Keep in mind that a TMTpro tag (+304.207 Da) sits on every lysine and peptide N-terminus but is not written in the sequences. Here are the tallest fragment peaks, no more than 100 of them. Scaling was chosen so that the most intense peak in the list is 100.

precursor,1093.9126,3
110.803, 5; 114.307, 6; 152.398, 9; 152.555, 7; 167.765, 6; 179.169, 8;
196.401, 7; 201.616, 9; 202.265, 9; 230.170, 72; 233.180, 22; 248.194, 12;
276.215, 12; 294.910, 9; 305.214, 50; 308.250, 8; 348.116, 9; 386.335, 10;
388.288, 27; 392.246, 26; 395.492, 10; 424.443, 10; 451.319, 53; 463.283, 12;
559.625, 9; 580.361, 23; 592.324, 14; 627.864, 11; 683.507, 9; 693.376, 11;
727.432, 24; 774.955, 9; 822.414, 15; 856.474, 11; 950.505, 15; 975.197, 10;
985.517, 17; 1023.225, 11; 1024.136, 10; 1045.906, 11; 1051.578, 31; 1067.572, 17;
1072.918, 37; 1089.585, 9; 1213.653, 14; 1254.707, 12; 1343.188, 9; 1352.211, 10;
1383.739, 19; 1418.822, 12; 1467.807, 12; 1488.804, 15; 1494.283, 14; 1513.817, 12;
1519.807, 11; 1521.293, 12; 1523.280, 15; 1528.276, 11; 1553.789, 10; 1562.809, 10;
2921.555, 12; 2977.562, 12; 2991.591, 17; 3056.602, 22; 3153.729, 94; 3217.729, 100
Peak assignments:
451.32	y1
580.36	y2
727.43	y3
856.47	y4
985.52	y5
392.25	b1
463.28	b2
592.32	b3
693.38	b4
822.41	b5
1254.71	b6
627.86	b6++
305.21	whole tag
Candidate sequences:
1. SAETEKEM(ox)ANM(ox)KEEFEK, 99%
Formula: C116[13C]28H235N25[15N]8O47S2 | Monoisotopic mass: 3278.7157 Da | Bonds covered: 11 of 16 | From protein: Myosin-1 (Myh1, Q5SX40) | Organism: Mus musculus | Stretches of unproven order: E7-K12

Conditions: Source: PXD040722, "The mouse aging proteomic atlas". Sample species: Mus musculus. The sample: strain: C57BL/6J; genotype: wild type; mixed in run: ages 6, 15, 24 and 30 months. The digestion used trypsin. These spectra were measured on Orbitrap Fusion Lumos.